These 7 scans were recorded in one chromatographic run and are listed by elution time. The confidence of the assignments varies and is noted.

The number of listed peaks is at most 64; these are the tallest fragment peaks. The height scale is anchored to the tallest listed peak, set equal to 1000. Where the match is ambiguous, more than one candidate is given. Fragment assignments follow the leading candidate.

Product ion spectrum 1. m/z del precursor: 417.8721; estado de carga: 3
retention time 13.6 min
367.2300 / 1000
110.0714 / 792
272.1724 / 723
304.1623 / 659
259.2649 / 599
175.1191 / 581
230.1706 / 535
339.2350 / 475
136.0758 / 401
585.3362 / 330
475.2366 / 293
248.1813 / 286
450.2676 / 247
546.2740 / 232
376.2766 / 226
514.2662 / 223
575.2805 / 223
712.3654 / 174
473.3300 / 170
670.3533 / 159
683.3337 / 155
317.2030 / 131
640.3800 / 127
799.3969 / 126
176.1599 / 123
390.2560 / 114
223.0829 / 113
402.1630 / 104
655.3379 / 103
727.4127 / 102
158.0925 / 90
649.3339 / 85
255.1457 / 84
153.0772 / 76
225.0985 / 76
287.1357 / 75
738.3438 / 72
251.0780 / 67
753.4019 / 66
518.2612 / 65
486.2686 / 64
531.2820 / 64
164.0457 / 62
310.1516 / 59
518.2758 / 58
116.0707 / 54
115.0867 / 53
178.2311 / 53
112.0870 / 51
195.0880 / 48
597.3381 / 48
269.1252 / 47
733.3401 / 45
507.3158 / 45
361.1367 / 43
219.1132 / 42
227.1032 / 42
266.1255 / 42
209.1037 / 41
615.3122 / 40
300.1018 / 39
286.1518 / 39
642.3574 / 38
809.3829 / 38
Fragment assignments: 175.1191 y(1) +R; 304.1623 y(2) +E; 518.2612 y(4) +VN[Deamidated]; 575.2805 y(5) +G; 738.3438 y(6) +Y; 367.2300 b(1) +[TMT6plex]-H; 514.2662 b(2) +M[Oxidation]; 158.0925 y(1)-17; 286.1518 y(2)-18; 287.1357 y(2)-17; 402.1630 y(3)-17; 450.2676 b(2)-64; 670.3533 b(4)-64; 339.2350 a(1); 486.2686 a(2); 649.3339 a(3); 110.0714 immonium H; 112.0870 immonium R-17; 136.0758 immonium Y; 230.1706 intact tag
Hits:
- [TMT6plex]-HM[Oxidation]YGVN[Deamidated]ER (prob. 0.99)

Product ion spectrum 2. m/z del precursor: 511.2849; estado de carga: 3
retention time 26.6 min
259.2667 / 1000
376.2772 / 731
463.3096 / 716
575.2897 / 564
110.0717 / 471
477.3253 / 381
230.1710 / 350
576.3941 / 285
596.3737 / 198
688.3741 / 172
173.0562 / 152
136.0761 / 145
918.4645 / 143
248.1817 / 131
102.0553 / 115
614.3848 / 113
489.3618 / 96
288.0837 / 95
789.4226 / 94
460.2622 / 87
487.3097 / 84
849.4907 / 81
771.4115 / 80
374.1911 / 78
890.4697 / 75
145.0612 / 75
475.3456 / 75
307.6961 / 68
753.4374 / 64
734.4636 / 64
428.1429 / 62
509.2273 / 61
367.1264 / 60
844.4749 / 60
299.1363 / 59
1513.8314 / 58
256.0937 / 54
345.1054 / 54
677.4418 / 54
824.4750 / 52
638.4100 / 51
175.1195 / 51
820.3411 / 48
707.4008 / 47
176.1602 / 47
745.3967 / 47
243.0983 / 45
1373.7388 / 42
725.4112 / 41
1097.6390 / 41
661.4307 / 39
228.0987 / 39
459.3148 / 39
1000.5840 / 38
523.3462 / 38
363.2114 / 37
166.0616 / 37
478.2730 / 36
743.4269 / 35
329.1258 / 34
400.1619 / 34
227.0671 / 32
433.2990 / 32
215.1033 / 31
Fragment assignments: 376.2772 y(1) +K[TMT6plex]; 477.3253 y(2) +T; 614.3848 y(3) +H; 307.6961 y(3)(2+); 743.4269 y(4) +E; 844.4749 y(5) +T; 460.2622 b(2) +[TMT6plex]-TE; 575.2897 b(3) +N[Deamidated]; 688.3741 b(4) +I; 789.4226 b(5) +T; 918.4645 b(6) +E; 459.3148 y(2)-18; 596.3737 y(3)-18; 725.4112 y(4)-18; 363.2114 y(4)-18(2+); 771.4115 b(5)-18; 890.4697 a(6); 102.0553 immonium E; 110.0717 immonium H; 230.1710 intact tag
Hits:
- [TMT6plex]-TEN[Deamidated]ITEHTK[TMT6plex] (prob. 0.99)

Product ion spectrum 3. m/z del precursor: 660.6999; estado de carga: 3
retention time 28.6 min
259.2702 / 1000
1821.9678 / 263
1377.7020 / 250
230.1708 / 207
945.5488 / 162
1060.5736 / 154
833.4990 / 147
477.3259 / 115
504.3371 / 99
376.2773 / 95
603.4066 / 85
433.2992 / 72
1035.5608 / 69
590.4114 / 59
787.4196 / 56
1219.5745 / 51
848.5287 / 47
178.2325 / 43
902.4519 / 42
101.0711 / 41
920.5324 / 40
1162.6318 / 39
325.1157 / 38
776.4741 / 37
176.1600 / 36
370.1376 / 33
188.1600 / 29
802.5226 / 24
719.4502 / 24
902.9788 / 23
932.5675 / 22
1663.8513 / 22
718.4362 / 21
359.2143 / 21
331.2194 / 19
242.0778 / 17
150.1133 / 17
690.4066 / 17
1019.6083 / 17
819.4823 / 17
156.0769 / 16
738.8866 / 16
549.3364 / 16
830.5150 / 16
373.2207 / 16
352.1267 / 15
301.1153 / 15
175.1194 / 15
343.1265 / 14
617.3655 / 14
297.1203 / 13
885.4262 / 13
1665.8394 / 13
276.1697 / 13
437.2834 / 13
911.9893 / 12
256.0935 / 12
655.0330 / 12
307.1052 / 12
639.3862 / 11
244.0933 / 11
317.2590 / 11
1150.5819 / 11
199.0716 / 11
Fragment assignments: 376.2773 y(1) +K[TMT6plex]; 433.2992 y(2) +G; 504.3371 y(3) +A; 603.4066 y(4) +V; 718.4362 y(5) +D; 819.4823 y(6) +T; 920.5324 y(7) +T; 1035.5608 y(8) +D; 1150.5819 y(9) +N[Deamidated]; 359.2143 b(1) +[TMT6plex]-E; 830.5150 b(3) +NK[TMT6plex]; 945.5488 b(4) +N[Deamidated]; 1060.5736 b(5) +D; 1377.7020 b(8) +TTD; 738.8866 b(9)(2+) +V; 331.2194 a(1); 802.5226 a(3); 655.0330 parent-17(3+); 230.1708 intact tag
Hits:
- [TMT6plex]-ENK[TMT6plex]N[Deamidated]DTTDVAGK[TMT6plex] (prob. 0.99)

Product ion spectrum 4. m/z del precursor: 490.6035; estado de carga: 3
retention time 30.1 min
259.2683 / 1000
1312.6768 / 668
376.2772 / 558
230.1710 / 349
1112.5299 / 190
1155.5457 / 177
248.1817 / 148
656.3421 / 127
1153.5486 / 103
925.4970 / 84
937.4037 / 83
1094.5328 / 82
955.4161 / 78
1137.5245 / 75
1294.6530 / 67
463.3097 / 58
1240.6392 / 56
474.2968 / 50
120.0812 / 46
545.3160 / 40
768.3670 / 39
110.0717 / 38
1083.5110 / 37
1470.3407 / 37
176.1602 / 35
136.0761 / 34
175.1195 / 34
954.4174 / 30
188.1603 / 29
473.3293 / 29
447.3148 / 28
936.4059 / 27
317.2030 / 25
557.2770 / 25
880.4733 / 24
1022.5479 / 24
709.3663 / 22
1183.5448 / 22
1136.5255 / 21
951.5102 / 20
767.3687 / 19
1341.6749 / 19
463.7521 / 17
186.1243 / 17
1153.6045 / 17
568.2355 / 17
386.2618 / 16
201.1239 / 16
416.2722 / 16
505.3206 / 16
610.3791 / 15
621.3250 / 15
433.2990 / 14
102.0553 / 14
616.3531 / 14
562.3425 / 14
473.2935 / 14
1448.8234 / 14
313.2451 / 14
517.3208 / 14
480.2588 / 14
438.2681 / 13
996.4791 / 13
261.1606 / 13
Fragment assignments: no assignments
Hits: unidentified

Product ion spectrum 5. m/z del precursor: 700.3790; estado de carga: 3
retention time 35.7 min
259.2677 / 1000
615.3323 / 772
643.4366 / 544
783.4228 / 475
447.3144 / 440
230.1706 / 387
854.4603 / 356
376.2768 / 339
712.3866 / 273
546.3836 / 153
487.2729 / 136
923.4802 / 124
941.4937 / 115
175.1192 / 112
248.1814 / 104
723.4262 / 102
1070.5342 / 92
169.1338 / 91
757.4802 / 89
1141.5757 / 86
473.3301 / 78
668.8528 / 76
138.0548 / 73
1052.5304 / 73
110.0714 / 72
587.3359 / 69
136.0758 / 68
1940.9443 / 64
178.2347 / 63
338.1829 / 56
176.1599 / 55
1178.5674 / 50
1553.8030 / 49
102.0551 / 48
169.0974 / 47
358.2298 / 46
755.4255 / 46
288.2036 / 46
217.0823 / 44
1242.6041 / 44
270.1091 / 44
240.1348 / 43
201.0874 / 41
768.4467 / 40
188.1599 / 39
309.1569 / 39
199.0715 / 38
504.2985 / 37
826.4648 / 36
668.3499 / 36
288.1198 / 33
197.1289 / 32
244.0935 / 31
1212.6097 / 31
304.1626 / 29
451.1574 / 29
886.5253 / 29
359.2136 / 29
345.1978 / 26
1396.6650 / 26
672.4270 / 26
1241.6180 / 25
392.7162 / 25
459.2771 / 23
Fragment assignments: 376.2768 y(1) +K[TMT6plex]; 447.3144 y(2) +A; 546.3836 y(3) +V; 643.4366 y(4) +P; 757.4802 y(5) +N; 886.5253 y(6) +E; 358.2298 b(1) +[TMT6plex]-Q; 487.2729 b(2) +E; 615.3323 b(3) +Q; 712.3866 b(4) +P; 783.4228 b(5) +A; 854.4603 b(6) +A; 941.4937 b(7) +S; 1070.5342 b(8) +E; 1141.5757 b(9) +A; 1212.6097 b(10) +A; 923.4802 b(7)-18; 1052.5304 b(8)-18; 459.2771 a(2); 587.3359 a(3); 755.4255 a(5); 826.4648 a(6); 169.0974 int. PA; 169.1338 int. PV-28; 197.1289 int. PV; 199.0715 int. SE-18; 201.0874 int. EA; 217.0823 int. SE; 240.1348 int. PAA; 244.0935 int. EN; 270.1091 int. ASE-18; 288.1198 int. ASE; 102.0551 immonium E; 230.1706 intact tag
Hits:
- [TMT6plex]-QEQPAASEAAENPVAK[TMT6plex] via the M+1 peak (prob. 0.99)

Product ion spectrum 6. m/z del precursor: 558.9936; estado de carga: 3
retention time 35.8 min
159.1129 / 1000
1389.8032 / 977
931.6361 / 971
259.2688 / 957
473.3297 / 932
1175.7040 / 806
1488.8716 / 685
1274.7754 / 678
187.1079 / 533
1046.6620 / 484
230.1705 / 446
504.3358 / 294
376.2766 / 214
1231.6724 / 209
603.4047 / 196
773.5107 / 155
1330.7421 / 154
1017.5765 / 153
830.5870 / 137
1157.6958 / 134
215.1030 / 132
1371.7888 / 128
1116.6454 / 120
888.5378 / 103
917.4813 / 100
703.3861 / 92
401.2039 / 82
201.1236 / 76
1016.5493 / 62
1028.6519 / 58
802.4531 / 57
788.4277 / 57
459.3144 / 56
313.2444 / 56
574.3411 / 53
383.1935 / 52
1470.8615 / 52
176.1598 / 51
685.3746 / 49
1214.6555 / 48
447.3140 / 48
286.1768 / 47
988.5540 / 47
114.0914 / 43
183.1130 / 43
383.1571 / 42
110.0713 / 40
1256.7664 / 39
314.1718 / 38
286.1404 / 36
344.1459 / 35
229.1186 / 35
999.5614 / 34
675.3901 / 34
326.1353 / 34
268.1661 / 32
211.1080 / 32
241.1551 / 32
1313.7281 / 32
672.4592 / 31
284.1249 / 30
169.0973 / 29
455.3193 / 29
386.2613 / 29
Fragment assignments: 376.2766 y(1) +K[TMT6plex]; 473.3297 y(2) +P; 830.5870 y(3) +K[TMT6plex]; 931.6361 y(4) +T; 1046.6620 y(5) +D; 1175.7040 y(6) +E; 1274.7754 y(7) +V; 1389.8032 y(8) +D; 1488.8716 y(9) +V; 187.1079 b(2) +SV; 286.1768 b(3) +V; 401.2039 b(4) +D; 455.3193 y(2)-18; 1028.6519 y(5)-18; 1157.6958 y(6)-18; 1256.7664 y(7)-18; 1371.7888 y(8)-18; 1470.8615 y(9)-18; 169.0973 b(2)-18; 268.1661 b(3)-18; 383.1935 b(4)-18; 159.1129 a(2); 201.1236 int. VE-28; 211.1080 int. VE-18; 215.1030 int. VD; 229.1186 int. VE; 314.1718 int. VVD; 326.1353 int. DVE-18; 344.1459 int. DVE; 459.3144 int. TK[TMT6plex]; 574.3411 int. DTK[TMT6plex]; 703.3861 int. EDTK[TMT6plex]; 230.1705 intact tag
Hits:
- SVVDVEDTK[TMT6plex]PK[TMT6plex] (prob. 0.99)

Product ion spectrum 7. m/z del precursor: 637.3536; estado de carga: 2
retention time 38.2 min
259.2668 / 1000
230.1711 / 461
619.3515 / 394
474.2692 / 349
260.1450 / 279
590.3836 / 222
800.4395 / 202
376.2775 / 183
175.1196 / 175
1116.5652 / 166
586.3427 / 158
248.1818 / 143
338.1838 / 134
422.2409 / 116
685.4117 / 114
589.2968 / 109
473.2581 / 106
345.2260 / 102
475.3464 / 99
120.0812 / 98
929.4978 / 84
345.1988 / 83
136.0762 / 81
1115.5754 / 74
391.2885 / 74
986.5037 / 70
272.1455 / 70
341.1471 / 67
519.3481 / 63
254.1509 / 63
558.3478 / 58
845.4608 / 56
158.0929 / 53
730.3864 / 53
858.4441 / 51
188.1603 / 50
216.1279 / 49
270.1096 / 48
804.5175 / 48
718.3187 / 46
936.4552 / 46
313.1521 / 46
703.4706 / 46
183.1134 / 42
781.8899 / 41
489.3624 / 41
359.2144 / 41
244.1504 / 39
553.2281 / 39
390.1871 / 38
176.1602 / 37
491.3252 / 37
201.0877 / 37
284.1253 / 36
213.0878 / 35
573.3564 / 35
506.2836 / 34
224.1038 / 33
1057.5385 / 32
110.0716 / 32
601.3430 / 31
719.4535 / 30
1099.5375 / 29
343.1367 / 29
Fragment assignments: 175.1196 y(1) +R; 345.2260 y(3) +GI; 474.2692 y(4) +E; 589.2968 y(5) +N[Deamidated]; 345.1988 b(1) +[TMT6plex]-D; 473.2581 b(2) +Q; 586.3427 b(3) +L; 685.4117 b(4) +V; 800.4395 b(5) +N[Deamidated]; 986.5037 b(7) +EG; 158.0929 y(1)-17; 558.3478 a(3); 230.1711 intact tag
Hits:
- [TMT6plex]-DQLVN[Deamidated]EGIR (prob. 0.99)

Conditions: Material from Bacillus subtilis PY79 was analysed. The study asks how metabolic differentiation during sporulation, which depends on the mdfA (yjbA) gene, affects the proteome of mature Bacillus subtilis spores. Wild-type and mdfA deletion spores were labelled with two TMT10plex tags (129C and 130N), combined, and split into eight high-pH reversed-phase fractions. The sample: strain: PY79; material: mature spores; extract: high pH reversed-phase peptide fraction; fraction: 1. Digestion of the proteins employed trypsin. The mass spectrometer used for acquisition was Orbitrap Fusion.